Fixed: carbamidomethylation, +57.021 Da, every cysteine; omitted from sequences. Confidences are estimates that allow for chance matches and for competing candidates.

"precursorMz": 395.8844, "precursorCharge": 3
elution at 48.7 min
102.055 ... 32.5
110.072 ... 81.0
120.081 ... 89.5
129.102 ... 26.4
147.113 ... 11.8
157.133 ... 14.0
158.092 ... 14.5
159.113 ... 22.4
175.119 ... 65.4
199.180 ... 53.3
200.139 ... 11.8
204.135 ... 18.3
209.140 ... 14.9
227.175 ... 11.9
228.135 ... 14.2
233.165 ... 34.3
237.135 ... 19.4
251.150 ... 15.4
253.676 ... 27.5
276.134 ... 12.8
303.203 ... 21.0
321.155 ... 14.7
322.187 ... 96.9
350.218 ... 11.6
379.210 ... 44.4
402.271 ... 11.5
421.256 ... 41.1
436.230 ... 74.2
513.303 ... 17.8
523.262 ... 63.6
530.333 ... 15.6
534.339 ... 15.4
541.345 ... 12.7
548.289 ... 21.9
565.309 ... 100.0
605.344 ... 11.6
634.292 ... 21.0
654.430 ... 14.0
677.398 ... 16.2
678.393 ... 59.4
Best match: ALHVLESGGFR, probability 99%
Modifications: none | Chemical formula: C53H84N16O15 | Error: +1.0 ppm | Matched intensity: 56% | Bond coverage: 7 of 10 | Source protein: Pyrroline-5-carboxylate reductase 1, mitochondrial (PYCR1, P32322) | Position in protein: 241-251 | Organism: Homo sapiens
Ions assigned:
102.055: E immonium
110.072: H immonium
120.081: F immonium
157.133: a2
158.092: y1-NH3
175.119: y1
209.140: int(HV-CO)
237.135: int(HV)
251.150: int(LH)
322.187: b3
350.218: int(LHV)
379.210: y3
421.256: b4
436.230: y4
523.262: y5
534.339: b5
634.292: y6-H2O

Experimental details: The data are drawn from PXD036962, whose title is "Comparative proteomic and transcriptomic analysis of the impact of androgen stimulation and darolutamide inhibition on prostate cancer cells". In terms of species, the sample is from Homo sapiens. Sample conditions: strain: VCaP; material: prostate cancer cell line. The digesting enzyme was trypsin. Run on Q Exactive Plus, fragmented with HCD.